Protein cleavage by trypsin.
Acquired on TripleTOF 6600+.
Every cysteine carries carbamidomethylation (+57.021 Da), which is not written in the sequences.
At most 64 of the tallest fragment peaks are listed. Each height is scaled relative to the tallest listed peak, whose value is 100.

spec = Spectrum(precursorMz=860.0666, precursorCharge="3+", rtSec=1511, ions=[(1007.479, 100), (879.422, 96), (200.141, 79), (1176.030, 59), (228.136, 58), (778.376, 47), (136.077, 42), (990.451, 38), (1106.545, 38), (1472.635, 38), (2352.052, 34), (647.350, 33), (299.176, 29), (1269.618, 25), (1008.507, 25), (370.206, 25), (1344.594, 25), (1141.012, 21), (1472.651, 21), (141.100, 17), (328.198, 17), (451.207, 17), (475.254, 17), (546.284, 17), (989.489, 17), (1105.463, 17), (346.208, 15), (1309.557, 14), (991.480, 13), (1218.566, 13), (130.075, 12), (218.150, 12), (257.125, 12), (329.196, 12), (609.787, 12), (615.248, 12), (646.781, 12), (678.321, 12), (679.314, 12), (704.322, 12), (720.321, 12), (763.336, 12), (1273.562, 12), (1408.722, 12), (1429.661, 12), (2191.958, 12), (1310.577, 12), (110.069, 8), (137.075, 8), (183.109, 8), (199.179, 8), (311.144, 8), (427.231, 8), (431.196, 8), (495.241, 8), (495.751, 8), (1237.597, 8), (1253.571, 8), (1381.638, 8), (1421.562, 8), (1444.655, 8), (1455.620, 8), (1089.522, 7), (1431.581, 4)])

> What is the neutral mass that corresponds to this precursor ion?
M = (m/z − 1.00728) × 3 = 2577.178 Da.

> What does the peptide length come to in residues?
A total of 23 residues.

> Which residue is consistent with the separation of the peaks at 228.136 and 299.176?
Observed difference: 71.040. Matching residue: alanine (A). Residue mass: 71.037.

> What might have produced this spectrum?
NIAAGNHPSWTCYVQTMTAEQAK
Confidence in the match: very strong, 99%
Other contenders: none close

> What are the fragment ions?
218.150	y2
346.208	y3
475.254	y4
546.284	y5
778.376	y7
879.422	y8
1007.479	y9
1106.545	y10
1269.618	y11
1429.661	y12
1176.030	y21^2+
228.136	b2
299.176	b3
370.206	b4
427.231	b5
678.321	b7
1309.557	b12
1472.635	b13
328.198	y3-18
989.489	y9-18
990.451	y9-17
495.241	y9-18^2+
1089.522	y10-17
2191.958	y19-17
646.781	b12-17^2+
1455.620	b13-17
200.141	a2
110.069	imm. H
136.077	imm. Y